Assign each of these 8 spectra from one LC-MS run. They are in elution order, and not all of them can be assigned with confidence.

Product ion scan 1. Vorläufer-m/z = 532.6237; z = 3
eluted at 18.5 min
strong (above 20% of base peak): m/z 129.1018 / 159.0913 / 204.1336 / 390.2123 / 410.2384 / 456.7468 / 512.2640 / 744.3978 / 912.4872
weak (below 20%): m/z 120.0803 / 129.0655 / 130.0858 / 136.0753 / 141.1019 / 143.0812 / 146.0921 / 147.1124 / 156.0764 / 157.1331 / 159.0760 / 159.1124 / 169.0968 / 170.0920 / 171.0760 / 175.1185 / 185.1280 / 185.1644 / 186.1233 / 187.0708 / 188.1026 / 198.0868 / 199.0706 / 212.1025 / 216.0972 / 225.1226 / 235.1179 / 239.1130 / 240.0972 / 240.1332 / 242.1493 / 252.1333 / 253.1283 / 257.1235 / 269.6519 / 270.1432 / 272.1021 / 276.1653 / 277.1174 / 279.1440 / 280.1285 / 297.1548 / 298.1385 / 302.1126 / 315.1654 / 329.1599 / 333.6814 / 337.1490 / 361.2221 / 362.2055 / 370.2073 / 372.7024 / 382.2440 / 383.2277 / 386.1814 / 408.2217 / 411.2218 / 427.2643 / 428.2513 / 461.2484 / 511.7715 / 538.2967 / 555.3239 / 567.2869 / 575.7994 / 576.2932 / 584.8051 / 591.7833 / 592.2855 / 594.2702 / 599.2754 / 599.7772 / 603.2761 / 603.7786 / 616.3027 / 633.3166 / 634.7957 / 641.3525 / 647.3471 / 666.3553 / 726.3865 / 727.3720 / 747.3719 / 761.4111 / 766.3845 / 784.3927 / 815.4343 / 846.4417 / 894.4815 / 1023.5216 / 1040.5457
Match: QSVIQQPAPDRGTAK [confident]
PTMs: none; Backbone bonds with an ion: 9 of 14; Organism: Homo sapiens
Matched peaks: 147.11 [y1]; 647.35 [y6]; 744.40 [y7]; 372.70 [y7^2+]; 815.43 [y8]; 408.22 [y8^2+]; 912.49 [y9]; 456.75 [y9^2+]; 1040.55 [y10]; 584.81 [y11^2+]; 641.35 [y12^2+]; 216.10 [b2]; 315.17 [b3]; 428.25 [b4]; 129.10 [y1-H2O]; 130.09 [y1-NH3]; 726.39 [y7-H2O]; 727.37 [y7-NH3]; 894.48 [y9-H2O]; 1023.52 [y10-NH3]; 511.77 [y10-H2O^2+]; 512.26 [y10-NH3^2+]; 575.80 [y11-H2O^2+]; 576.29 [y11-NH3^2+]; 198.09 [b2-H2O]; 199.07 [b2-NH3]; 297.15 [b3-H2O]; 298.14 [b3-NH3]; 410.24 [b4-H2O]; 411.22 [b4-NH3]; 538.30 [b5-H2O]; 666.36 [b6-H2O]; 188.10 [a2]; 141.10 [internal PA-CO]; 159.08 [internal GT]; 169.10 [internal PA]; 242.15 [internal IQ]; 257.12 [internal QQ]; 370.21 [internal IQQ]

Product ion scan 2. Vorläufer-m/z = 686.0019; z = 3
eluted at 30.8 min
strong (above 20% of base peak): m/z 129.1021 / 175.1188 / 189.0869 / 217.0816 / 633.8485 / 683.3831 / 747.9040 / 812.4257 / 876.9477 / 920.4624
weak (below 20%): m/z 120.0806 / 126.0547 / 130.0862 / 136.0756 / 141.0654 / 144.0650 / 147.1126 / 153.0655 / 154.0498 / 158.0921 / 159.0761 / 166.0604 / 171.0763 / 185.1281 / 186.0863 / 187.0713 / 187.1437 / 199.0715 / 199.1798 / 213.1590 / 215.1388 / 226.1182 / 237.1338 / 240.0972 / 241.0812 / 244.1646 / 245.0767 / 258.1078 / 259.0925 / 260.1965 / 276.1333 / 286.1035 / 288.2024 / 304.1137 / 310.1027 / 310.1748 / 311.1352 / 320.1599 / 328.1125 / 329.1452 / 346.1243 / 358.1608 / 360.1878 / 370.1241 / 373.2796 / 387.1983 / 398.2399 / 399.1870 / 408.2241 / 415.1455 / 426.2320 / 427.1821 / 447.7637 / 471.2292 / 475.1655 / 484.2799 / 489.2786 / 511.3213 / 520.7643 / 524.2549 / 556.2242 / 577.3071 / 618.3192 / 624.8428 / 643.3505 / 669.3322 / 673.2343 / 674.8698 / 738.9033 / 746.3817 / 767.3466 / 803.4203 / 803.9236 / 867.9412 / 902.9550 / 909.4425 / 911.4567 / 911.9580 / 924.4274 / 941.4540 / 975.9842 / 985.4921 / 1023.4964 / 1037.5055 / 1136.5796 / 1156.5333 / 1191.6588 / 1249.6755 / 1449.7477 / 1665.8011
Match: SESEEEVLLVSSSRHPDR [confident]
PTMs: none; Backbone bonds with an ion: 12 of 17; Organism: Homo sapiens
Matched peaks: 175.12 [y1]; 387.20 [y3]; 524.25 [y4]; 941.45 [y8]; 471.23 [y8^2+]; 520.76 [y9^2+]; 577.31 [y10^2+]; 633.85 [y11^2+]; 683.38 [y12^2+]; 747.90 [y13^2+]; 812.43 [y14^2+]; 876.95 [y15^2+]; 920.46 [y16^2+]; 217.08 [b2]; 304.11 [b3]; 158.09 [y1-NH3]; 924.43 [y8-NH3]; 1023.50 [y9-NH3]; 1136.58 [y10-NH3]; 624.84 [y11-H2O^2+]; 674.87 [y12-NH3^2+]; 738.90 [y13-H2O^2+]; 803.42 [y14-H2O^2+]; 867.94 [y15-H2O^2+]; 911.46 [y16-H2O^2+]; 911.96 [y16-NH3^2+]; 975.98 [y17-H2O^2+]; 199.07 [b2-H2O]; 286.10 [b3-H2O]; 415.15 [b4-H2O]; 673.23 [b6-H2O]; 189.09 [a2]; 213.16 [internal VL]; 241.08 [internal EE-H2O]; 259.09 [internal EE]; 328.11 [internal ESE-H2O]; 346.12 [internal ESE]; 358.16 [internal EEV]; 475.17 [internal ESEE]; 803.92 [y14-H2O^2+ M+1]

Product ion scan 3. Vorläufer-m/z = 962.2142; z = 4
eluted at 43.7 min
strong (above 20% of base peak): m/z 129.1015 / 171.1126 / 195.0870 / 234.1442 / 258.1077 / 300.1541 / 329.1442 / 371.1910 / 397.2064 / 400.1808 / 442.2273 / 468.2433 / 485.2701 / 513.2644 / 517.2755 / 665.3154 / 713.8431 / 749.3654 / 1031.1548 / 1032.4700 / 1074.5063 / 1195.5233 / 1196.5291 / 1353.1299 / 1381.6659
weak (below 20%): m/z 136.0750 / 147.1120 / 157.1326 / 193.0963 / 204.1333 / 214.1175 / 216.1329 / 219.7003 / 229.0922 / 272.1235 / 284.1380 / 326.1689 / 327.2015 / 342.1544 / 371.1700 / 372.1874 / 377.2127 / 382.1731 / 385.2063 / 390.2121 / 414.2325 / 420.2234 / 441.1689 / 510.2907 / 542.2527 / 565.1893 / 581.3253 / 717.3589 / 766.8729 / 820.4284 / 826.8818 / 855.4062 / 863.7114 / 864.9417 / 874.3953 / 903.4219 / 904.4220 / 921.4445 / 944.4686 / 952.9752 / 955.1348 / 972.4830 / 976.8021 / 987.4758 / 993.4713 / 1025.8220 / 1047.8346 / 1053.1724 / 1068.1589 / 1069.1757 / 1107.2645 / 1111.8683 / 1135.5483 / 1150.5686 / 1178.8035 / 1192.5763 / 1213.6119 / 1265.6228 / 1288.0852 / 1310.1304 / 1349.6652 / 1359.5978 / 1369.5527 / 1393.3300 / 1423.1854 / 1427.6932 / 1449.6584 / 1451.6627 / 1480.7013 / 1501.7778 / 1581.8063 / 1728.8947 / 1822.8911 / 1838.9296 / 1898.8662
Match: LGEAAALENNTGSEATGPSRPLPDAPHGVM(ox)DSGLPWSK [confident]
PTMs: oxidation on M30; Backbone bonds with an ion: 20 of 37; Organism: Homo sapiens
Matched peaks: 147.11 [y1]; 234.14 [y2]; 420.22 [y3]; 517.28 [y4]; 1135.55 [y10]; 1192.58 [y11]; 665.32 [y12^2+]; 713.84 [y13^2+]; 749.37 [y14^2+]; 855.41 [y16^2+]; 1822.89 [y17]; 1353.13 [y26^2+]; 1381.67 [y27^2+]; 921.44 [y27^3+]; 955.13 [y28^3+]; 1031.15 [y30^3+]; 1111.87 [y32^3+]; 171.11 [b2]; 300.15 [b3]; 371.19 [b4]; 442.23 [b5]; 513.26 [b6]; 904.42 [b28^3+]; 129.10 [y1-H2O]; 216.13 [y2-H2O]; 972.48 [y9-CH4SO]; 1265.62 [y12-CH4SO]; 1480.70 [y14-NH3]; 717.36 [y14-CH4SO^2+]; 903.42 [y17-NH3^2+]; 1150.57 [y22-NH3^2+]; 1349.67 [y27-CH4SO^2+]; 1423.19 [y28-H2O^2+]; 414.23 [a5]; 485.27 [a6]; 214.12 [internal AAA]; 258.11 [internal GEA]; 272.12 [internal EAA]; 326.17 [internal LPD]; 327.20 [internal AAAL]; 329.14 [internal GEAA]; 371.17 [internal PWS]; 385.21 [internal AALE]; 397.21 [internal LPDA]

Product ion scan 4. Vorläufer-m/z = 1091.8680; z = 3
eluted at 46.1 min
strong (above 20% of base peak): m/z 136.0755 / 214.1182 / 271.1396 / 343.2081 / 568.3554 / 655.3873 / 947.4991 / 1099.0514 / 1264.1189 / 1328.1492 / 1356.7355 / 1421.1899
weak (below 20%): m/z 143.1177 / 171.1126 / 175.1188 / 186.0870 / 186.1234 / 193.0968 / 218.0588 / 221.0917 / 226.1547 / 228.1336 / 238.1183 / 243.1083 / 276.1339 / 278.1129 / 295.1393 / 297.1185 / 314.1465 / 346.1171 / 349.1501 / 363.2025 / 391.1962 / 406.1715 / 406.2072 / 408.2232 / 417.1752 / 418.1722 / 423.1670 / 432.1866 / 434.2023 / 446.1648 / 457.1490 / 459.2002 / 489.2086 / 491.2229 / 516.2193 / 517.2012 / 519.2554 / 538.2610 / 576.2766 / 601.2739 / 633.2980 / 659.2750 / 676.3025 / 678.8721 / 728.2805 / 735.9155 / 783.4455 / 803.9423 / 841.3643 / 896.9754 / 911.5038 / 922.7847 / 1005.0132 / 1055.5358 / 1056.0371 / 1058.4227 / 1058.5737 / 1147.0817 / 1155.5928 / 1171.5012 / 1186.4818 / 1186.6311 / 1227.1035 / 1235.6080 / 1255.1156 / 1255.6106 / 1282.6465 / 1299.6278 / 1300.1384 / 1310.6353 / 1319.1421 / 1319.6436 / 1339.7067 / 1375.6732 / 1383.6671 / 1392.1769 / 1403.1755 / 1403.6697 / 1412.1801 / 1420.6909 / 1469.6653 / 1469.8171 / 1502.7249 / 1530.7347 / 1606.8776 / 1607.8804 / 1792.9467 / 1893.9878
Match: (carb)-GIGYGQGAGC(cam)LSTDTGEHLGLQFQQSPKPAR [confident]
PTMs: carbamylation on the N-terminus and carbamidomethylation on C10; Backbone bonds with an ion: 25 of 30; Organism: Homo sapiens
Matched peaks: 175.12 [y1]; 343.21 [y3]; 568.36 [y5]; 655.39 [y6]; 783.45 [y7]; 911.50 [y8]; 1058.57 [y9]; 1186.63 [y10]; 1356.74 [y12]; 678.87 [y12^2+]; 1469.82 [y13]; 1606.88 [y14]; 803.94 [y14^2+]; 1792.95 [y16]; 896.98 [y16^2+]; 1893.99 [y17]; 947.50 [y17^2+]; 1005.01 [y18^2+]; 1055.54 [y19^2+]; 1099.05 [y20^2+]; 1155.59 [y21^2+]; 1235.61 [y22^2+]; 1264.12 [y23^2+]; 1299.63 [y24^2+]; 1328.15 [y25^2+]; 1392.18 [y26^2+]; 1420.69 [y27^2+]; 1530.73 [y29^2+]; 214.12 [b2]; 271.14 [b3]; 434.20 [b4]; 491.22 [b5]; 676.30 [b7]; 1339.71 [y12-NH3]; 1147.08 [y21-NH3^2+]; 1227.10 [y22-NH3^2+]; 1255.12 [y23-H2O^2+]; 1255.61 [y23-NH3^2+]; 1319.14 [y25-H2O^2+]; 1319.64 [y25-NH3^2+]; 1383.67 [y26-NH3^2+]; 1412.18 [y27-NH3^2+]; 601.27 [b6-H2O]; 659.28 [b7-NH3]; 186.12 [a2]; 406.21 [a4]; 143.12 [internal IG-CO]; 171.11 [internal IG]; 186.09 [internal GQ]; 193.10 [internal GY-CO]; 218.06 [internal GC(cam)]; 221.09 [internal GY]; 226.15 [internal PK]; 243.11 [internal GQG]; 276.13 [internal QF]; 278.11 [internal GYG]; 314.15 [internal GQGA]; 346.12 [internal GAGC(cam)]; 349.15 [internal YGQ]; 391.20 [internal IGYG]; 406.17 [internal GYGQ]; 418.17 [internal GC(cam)LS]; 136.08 [imm(Y)]; 1056.04 [y19^2+ M+1]; 1300.14 [y24^2+ M+1]; 1421.19 [y27^2+ M+1]; 1607.88 [y14 M+1]

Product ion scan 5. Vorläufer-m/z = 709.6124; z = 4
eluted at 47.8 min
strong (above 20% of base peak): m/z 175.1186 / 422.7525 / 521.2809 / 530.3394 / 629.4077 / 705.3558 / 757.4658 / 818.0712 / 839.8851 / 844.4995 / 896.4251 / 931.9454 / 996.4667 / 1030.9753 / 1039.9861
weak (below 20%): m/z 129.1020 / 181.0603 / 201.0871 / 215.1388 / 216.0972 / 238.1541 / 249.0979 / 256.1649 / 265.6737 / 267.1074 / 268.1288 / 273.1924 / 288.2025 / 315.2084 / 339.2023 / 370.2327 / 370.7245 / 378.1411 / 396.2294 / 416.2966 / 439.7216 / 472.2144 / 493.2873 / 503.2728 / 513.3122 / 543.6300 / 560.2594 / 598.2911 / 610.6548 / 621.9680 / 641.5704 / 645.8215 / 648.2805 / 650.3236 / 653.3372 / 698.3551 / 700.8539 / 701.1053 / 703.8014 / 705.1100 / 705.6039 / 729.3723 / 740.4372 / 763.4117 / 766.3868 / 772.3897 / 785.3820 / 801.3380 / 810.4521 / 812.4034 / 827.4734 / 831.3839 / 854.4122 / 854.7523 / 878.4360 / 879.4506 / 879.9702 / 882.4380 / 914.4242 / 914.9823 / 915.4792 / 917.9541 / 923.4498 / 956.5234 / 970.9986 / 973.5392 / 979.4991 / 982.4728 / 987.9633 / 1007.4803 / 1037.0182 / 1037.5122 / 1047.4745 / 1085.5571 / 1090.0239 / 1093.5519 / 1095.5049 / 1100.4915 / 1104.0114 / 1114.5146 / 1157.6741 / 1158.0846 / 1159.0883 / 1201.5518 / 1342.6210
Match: (ac)-KAQHELEEAEERADIAESQVNKLR [confident]
PTMs: acetylation on the N-terminus; Backbone bonds with an ion: 14 of 23; Organism: Homo sapiens
Matched peaks: 175.12 [y1]; 288.20 [y2]; 416.30 [y3]; 530.34 [y4]; 265.67 [y4^2+]; 629.41 [y5]; 315.21 [y5^2+]; 757.47 [y6]; 844.50 [y7]; 422.75 [y7^2+]; 973.54 [y8]; 543.63 [y14^3+]; 879.45 [y15^2+]; 914.98 [y16^2+]; 979.50 [y17^2+]; 653.34 [y17^3+]; 878.44 [b7]; 439.72 [b7^2+]; 1007.48 [b8]; 839.89 [b14^2+]; 560.26 [b14^3+]; 896.43 [b15^2+]; 931.95 [b16^2+]; 996.47 [b17^2+]; 1039.99 [b18^2+]; 1104.01 [b19^2+]; 513.31 [y4-NH3]; 740.44 [y6-NH3]; 370.72 [y6-NH3^2+]; 827.47 [y7-NH3]; 1030.98 [b18-H2O^2+]; 1095.50 [b19-NH3^2+]; 1201.55 [b21-H2O^2+]; 705.11 [parent-H2O^4+]; 705.36 [parent-NH3^4+]; 201.09 [internal EA]; 216.10 [internal SQ]; 249.10 [internal HE-H2O]; 267.11 [internal HE]; 472.21 [internal ERAD]; 705.60 [parent-NH3^4+ M+1]

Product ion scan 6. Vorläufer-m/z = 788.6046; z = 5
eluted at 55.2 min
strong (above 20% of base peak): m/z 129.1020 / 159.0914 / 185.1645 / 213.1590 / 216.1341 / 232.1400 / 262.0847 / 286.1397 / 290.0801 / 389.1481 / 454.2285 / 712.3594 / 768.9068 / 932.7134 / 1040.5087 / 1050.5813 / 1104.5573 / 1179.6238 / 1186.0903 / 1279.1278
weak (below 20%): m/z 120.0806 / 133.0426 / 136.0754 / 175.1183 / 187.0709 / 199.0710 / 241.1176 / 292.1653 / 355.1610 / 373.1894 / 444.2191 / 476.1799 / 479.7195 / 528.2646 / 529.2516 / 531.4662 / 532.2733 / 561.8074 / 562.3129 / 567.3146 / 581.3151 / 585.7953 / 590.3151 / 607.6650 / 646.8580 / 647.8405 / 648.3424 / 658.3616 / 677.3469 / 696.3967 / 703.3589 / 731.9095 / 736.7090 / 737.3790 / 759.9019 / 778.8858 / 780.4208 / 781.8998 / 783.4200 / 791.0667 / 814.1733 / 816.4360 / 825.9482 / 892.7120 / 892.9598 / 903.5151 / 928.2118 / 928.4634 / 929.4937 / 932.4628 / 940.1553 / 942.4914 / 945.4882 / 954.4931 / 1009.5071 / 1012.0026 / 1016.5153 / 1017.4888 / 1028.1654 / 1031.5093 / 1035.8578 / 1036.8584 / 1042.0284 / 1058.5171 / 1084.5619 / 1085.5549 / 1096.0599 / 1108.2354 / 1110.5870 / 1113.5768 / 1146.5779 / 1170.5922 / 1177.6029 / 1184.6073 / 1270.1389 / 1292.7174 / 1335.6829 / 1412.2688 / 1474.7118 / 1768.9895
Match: LVC(cam)EVSKPGAEVIWYKGDEEIIETGRYEILTEGR [confident]
PTMs: carbamidomethylation on C3; Backbone bonds with an ion: 20 of 33; Organism: Homo sapiens
Matched peaks: 175.12 [y1]; 232.14 [y2]; 647.84 [y11^2+]; 712.36 [y12^2+]; 768.91 [y13^2+]; 954.49 [y16^2+]; 1012.00 [y17^2+]; 1040.51 [y18^2+]; 1104.56 [y19^2+]; 736.71 [y19^3+]; 1186.09 [y20^2+]; 791.07 [y20^3+]; 1279.13 [y21^2+]; 1335.68 [y22^2+]; 1009.51 [y26^3+]; 1084.56 [y28^3+]; 1113.58 [y29^3+]; 1146.58 [y30^3+]; 213.16 [b2]; 373.19 [b3]; 816.44 [b7]; 1170.59 [b11]; 585.80 [b11^2+]; 1016.52 [b18^2+]; 444.22 [y4-H2O]; 703.36 [y12-H2O^2+]; 759.90 [y13-H2O^2+]; 945.49 [y16-H2O^2+]; 1031.51 [y18-H2O^2+]; 1096.06 [y19-NH3^2+]; 1270.14 [y21-H2O^2+]; 185.16 [a2]; 187.07 [internal EG]; 216.13 [internal SK]; 262.08 [internal C(cam)E-CO]; 290.08 [internal C(cam)E]; 292.17 [internal YK]; 355.16 [internal PGAE]; 389.15 [internal VC(cam)E]; 454.23 [internal PGAEV]; 476.18 [internal C(cam)EVS]; 567.31 [internal PGAEVI]; 133.04 [imm(C(cam))]; 136.08 [imm(Y)]; 159.09 [imm(W)]; 648.34 [y11^2+ M+1]

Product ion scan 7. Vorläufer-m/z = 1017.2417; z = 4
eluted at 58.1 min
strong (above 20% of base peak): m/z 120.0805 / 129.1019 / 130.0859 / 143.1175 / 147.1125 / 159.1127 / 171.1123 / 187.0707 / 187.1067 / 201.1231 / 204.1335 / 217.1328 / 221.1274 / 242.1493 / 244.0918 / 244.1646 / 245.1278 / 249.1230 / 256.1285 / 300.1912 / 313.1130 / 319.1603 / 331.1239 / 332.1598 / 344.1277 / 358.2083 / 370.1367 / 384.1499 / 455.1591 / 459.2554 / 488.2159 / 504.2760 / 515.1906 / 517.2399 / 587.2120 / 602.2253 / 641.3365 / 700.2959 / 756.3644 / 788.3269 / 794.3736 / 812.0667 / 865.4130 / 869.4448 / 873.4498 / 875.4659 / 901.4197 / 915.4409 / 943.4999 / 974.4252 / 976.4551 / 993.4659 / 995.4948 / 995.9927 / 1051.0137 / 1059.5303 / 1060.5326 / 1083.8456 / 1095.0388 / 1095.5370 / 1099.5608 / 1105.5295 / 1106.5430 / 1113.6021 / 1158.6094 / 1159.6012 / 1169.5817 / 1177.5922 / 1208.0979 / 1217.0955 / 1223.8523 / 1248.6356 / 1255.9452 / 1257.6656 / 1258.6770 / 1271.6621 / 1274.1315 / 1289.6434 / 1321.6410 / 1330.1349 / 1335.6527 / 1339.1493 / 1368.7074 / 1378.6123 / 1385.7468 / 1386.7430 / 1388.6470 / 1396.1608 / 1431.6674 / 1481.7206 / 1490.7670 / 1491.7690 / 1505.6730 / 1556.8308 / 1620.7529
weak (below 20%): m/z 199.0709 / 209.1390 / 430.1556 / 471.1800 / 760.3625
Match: VSN(deam)GAGTMSVSLVADENPFAQGALKSEDC(cam)FILDHGKDGK [possible] / VSNGAGTMSVSLVADENPFAQGALKSEDC(cam)FILDHGKDGK via the M+1 peak [possible]
Organism: Homo sapiens
Matched peaks (best match): 147.11 [y1]; 204.13 [y2]; 319.16 [y3]; 504.28 [y5]; 641.34 [y6]; 756.36 [y7]; 869.44 [y8]; 1289.64 [y11]; 1620.75 [y14]; 995.49 [y18^2+]; 1059.53 [y19^2+]; 1095.04 [y20^2+]; 1217.10 [y22^2+]; 1274.13 [y23^2+]; 1396.16 [y25^2+]; 1431.67 [y26^2+]; 187.11 [b2]; 1105.53 [b12]; 129.10 [y1-H2O]; 130.09 [y1-NH3]; 1051.01 [y19-NH3^2+]; 1208.10 [y22-H2O^2+]; 1330.13 [y24-NH3^2+]; 788.33 [b9-H2O]; 974.43 [b11-H2O]; 159.11 [a2]; 242.15 [internal GAL]; 244.09 [internal N(deam)GA]; 300.19 [internal VSL]; 331.12 [internal SN(deam)GA]; 430.16 [internal ADEN]; 488.22 [internal ENPF]; 120.08 [imm(F)]; 995.99 [y18^2+ M+1]; 1095.54 [y20^2+ M+1]

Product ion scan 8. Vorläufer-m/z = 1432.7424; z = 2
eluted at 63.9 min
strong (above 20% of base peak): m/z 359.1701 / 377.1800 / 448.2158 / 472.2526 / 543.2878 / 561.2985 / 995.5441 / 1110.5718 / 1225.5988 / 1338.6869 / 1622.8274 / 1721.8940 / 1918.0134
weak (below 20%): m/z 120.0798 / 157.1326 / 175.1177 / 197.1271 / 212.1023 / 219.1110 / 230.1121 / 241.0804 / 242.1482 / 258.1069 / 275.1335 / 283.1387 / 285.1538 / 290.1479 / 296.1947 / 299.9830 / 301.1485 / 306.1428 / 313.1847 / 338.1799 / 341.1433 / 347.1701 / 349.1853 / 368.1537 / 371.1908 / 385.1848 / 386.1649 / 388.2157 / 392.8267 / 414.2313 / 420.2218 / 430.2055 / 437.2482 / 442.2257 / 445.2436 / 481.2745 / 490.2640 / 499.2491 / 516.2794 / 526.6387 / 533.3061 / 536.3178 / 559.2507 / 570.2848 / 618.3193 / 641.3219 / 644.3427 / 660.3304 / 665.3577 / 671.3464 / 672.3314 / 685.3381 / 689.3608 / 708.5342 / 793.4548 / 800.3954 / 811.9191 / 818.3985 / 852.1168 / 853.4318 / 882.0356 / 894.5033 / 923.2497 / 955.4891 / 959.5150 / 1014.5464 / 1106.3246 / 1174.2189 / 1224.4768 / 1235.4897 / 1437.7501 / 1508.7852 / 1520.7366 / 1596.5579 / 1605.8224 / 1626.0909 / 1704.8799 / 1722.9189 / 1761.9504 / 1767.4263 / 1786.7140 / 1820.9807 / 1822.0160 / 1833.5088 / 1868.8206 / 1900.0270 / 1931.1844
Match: ASAFALQEQPVVNAVIDDTTKEVVYR via the M+1 peak [likely] / ASAFALQEQ(deam)PVVNAVIDDTTKEVVYR [unlikely]
Organism: Homo sapiens
Matched peaks (best match): 175.12 [y1]; 338.18 [y2]; 437.25 [y3]; 536.32 [y4]; 665.36 [y5]; 793.45 [y6]; 894.50 [y7]; 995.54 [y8]; 1110.57 [y9]; 1225.60 [y10]; 1338.69 [y11]; 1437.75 [y12]; 1508.79 [y13]; 1622.83 [y14]; 811.92 [y14^2+]; 1721.89 [y15]; 1918.01 [y17]; 959.52 [y17^2+]; 230.11 [b3]; 377.18 [b4]; 448.22 [b5]; 561.30 [b6]; 689.36 [b7]; 818.40 [b8]; 420.22 [y3-NH3]; 1704.88 [y15-NH3]; 212.10 [b3-H2O]; 359.17 [b4-H2O]; 430.21 [b5-H2O]; 543.29 [b6-H2O]; 671.35 [b7-H2O]; 672.33 [b7-NH3]; 800.40 [b8-H2O]; 349.19 [a4]; 533.31 [a6]; 197.13 [internal PV]; 219.11 [internal AF]; 242.15 [internal LQ]; 258.11 [internal QE]; 285.15 [internal VNA]; 290.15 [internal AFA]; 296.19 [internal PVV]; 306.14 [internal SAF]; 313.18 [internal ALQ]; 368.15 [internal QEQ-H2O]; 371.19 [internal LQE]; 386.16 [internal QEQ]; 442.23 [internal ALQE]; 481.27 [internal PVVNA]; 499.25 [internal LQEQ]; 120.08 [imm(F)]

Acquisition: Material from Homo sapiens was analysed. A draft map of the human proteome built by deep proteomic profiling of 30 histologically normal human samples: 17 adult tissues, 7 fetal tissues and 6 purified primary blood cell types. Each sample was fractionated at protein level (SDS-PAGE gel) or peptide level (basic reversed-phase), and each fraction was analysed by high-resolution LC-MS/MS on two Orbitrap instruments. Recorded for this sample: clinical group: histologically normal; time: fetal; material: heart; extract: basic reversed-phase peptide fractionation; method: basic reversed-phase fractionation, LTQ Orbitrap Elite; fraction: 06. The protease used was trypsin. Fragment ions were generated by HCD.